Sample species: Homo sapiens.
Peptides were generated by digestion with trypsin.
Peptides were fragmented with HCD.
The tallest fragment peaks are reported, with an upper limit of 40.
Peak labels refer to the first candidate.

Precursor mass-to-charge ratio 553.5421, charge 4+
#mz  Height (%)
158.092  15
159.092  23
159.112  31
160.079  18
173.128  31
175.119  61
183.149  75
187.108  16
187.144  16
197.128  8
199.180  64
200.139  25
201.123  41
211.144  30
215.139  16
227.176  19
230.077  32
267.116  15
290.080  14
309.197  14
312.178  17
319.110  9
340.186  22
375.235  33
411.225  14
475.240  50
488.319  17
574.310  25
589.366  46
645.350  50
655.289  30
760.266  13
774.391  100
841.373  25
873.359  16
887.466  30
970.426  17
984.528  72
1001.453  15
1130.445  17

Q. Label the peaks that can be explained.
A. 175.12 [y1 +R]; 312.18 [y2 +H]; 475.24 [y3 +Y]; 574.31 [y4 +V]; 645.35 [y5 +A]; 774.39 [y6 +E]; 887.47 [y7 +I]; 984.53 [y8 +P]; 227.18 [b2 +LL]; 158.09 [y1-NH3]; 199.18 [a2]; 183.15 [LP-CO internal]; 211.14 [LP internal]; 340.19 [PIE internal]; 411.23 [PIEA internal]

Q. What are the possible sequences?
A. LLKPMC[Carbamidomethyl]QENLPIEAVYHR (prob. 0.99)

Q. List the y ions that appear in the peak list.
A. y1, y2, y3, y4, y5, y6, y7 and y8.

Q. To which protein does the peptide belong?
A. HAUS augmin-like complex subunit 2 (HAUS2, Q9NVX0), residues 113 to 130.

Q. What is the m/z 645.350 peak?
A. That peak, m/z 645.350, is y5: the last 5 residues (AVYHR), charge 1+.